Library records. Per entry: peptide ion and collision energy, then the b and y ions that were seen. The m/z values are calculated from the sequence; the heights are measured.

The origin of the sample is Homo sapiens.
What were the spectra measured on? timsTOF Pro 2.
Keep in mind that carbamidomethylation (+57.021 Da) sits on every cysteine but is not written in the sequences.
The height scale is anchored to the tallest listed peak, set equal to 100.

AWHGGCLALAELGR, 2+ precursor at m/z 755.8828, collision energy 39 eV
345.224,"62" [y3]
395.183,"100" [b3]
452.204,"37" [b4]
474.267,"52" [y4]
509.226,"25" [b5]
545.304,"41" [y5]
658.388,"53" [y6]
669.256,"28" [b6]
729.425,"56" [y7]
782.340,"26" [b7]
842.509,"47" [y8]
853.377,"27" [b8]
966.461,"40" [b9]
1002.540,"38" [y9]
1037.499,"15" [b10]
1059.562,"28" [y10]
1116.583,"77" [y11]
1253.642,"26" [y12]
1279.625,"21" [b12]

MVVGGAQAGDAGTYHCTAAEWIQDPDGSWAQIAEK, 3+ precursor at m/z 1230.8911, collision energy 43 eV
347.193,"94" [y3]
588.335,"54" [y5]
659.372,"98" [y6]
714.360,"100" [b8]
1067.459,"59" [b21++]
1124.001,"59" [b22++]
1201.585,"40" [y11]
1316.612,"66" [y12]
1367.614,"65" [y24++]
1489.156,"59" [y27++]

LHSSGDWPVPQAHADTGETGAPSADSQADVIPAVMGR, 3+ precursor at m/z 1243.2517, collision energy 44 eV
251.150,"91" [b2]
363.181,"70" [y3]
597.263,"81" [b6]
630.339,"100" [y6]
783.342,"49" [b7]
842.492,"70" [y8]
979.463,"59" [b9]
993.951,"95" [b19++]
1057.980,"62" [b21++]
1243.646,"17" [y12]
1443.632,"88" [b29++]

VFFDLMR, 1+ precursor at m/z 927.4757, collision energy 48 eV
306.159,"100" [y2]
394.213,"80" [b3]
419.243,"71" [y3]
509.239,"63" [b4]
534.270,"53" [y4]

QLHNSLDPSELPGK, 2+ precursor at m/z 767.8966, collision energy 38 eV
301.187,"100" [y3]
379.209,"100" [b3]
543.314,"75" [y5]
580.284,"73" [b5]
693.368,"46" [b6]
727.398,"86" [y7]
808.395,"38" [b7]
842.425,"55" [y8]
1042.542,"85" [y10]
1121.522,"55" [b10]
1156.584,"45" [y11]
1234.606,"61" [b11]